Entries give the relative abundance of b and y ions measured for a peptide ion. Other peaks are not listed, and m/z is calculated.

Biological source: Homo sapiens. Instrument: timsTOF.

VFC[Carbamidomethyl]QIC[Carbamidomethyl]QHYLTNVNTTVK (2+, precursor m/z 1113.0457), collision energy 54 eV
247.144:79 = b2
347.229:73 = y3
407.175:72 = b3
448.277:57 = y4
535.233:9 = b4
648.317:93 = b5
775.431:45 = y7
808.348:72 = b6
876.479:32 = y8
989.563:14 = y9
1152.626:100 = y10
1236.529:23 = b9
1289.685:10 = y11
1564.703:9 = b12

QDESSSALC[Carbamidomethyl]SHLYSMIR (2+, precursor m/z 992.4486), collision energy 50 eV
419.243:45 = y3
782.423:23 = y6
919.482:69 = y7
1006.514:10 = y8
1166.545:100 = y9

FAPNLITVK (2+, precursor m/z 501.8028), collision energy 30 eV
347.229:63 = y3
460.313:69 = y4
573.397:100 = y5
687.440:19 = y6
784.493:47 = y7
855.530:22 = y8

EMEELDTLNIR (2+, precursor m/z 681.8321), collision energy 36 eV
390.133:68 = b3
402.246:95 = y3
515.330:89 = y4
616.378:100 = y5
731.405:53 = y6
844.489:24 = y7
973.531:68 = y8
1102.574:85 = y9

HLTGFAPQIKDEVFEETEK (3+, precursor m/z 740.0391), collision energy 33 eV
251.150:41 = b2
483.264:57 = b9^2
506.246:89 = y4
627.325:52 = b6
881.425:21 = y7
965.520:41 = b9
984.483:100 = y17^2
1125.495:55 = y9
1253.590:56 = y10

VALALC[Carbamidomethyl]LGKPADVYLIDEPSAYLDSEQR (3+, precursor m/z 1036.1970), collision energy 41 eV
432.220:39 = y3
519.252:91 = y4
583.278:35 = y10^2
605.337:33 = b12^2
628.349:14 = b6
634.279:16 = y5
647.799:46 = y11^2
654.871:83 = b13^2
736.403:36 = b14^2
741.433:16 = b7
747.363:42 = y6
792.945:100 = b15^2
849.487:41 = b16^2
907.000:36 = b17^2
910.427:31 = y7
926.549:25 = b9
971.521:17 = b18^2
1068.496:20 = y9
1091.021:32 = y19^2
1165.548:26 = y10
1308.734:5 = b13
1409.618:34 = y12
1471.798:18 = b14

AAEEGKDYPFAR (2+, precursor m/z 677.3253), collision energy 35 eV
393.224:96 = y3
490.277:67 = y4
653.341:100 = y5
701.310:79 = b7
768.367:16 = y6
864.373:50 = b8
953.484:67 = y8
1082.526:79 = y9

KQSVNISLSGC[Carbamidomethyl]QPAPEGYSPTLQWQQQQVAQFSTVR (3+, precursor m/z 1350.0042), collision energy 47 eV
462.267:100 = y4
609.336:14 = y5
737.394:60 = y6
808.431:78 = y7
958.962:38 = b18^2
1066.548:97 = y18^2
1101.528:68 = b21^2

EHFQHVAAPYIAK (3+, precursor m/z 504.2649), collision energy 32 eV
267.109:23 = b2
331.234:39 = y3
340.151:97 = b5^2
389.685:38 = b6^2
414.177:100 = b3
425.204:57 = b7^2
460.722:45 = b8^2
494.297:5 = y4
542.236:42 = b4
591.350:41 = y5
679.295:38 = b5
733.424:64 = y7
778.363:31 = b6
849.400:35 = b7
920.437:40 = b8
969.552:31 = y9

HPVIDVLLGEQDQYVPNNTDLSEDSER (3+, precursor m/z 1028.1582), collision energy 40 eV
506.221:36 = y4
537.303:100 = b10^2
562.298:26 = b5
658.846:75 = b12^2
661.367:63 = b6
688.800:54 = y12^2
722.295:53 = y6
722.875:44 = b13^2
738.334:68 = y13^2
774.451:55 = b7
804.407:66 = b14^2
819.866:39 = y14^2
835.379:47 = y7
853.941:77 = b15^2
887.535:51 = b8
944.556:17 = b9
1051.454:32 = y9
1073.599:23 = b10
1155.012:64 = y20^2
1165.497:45 = y10
1181.090:88 = b21^2
1279.540:29 = y11
1376.592:45 = y12

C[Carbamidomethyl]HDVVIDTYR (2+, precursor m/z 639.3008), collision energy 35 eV
298.097:72 = b2
413.124:100 = b3
439.230:50 = y3
512.192:63 = b4
554.257:50 = y4
611.261:78 = b5
667.341:96 = y5
766.409:63 = y6
839.372:77 = b7
865.478:81 = y7
980.505:76 = y8

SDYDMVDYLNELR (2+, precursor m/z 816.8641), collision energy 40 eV
203.066:6 = b2
288.203:38 = y2
366.130:7 = b3
417.246:8 = y3
481.157:64 = b4
531.289:54 = y4
612.197:38 = b5
644.373:39 = y5
711.265:29 = b6
807.436:53 = y6
826.292:1 = b7
922.463:100 = y7
989.356:17 = b8
1021.531:60 = y8
1102.440:10 = b9
1152.572:18 = y9
1267.599:9 = y10
1345.525:11 = b11
1430.662:4 = y11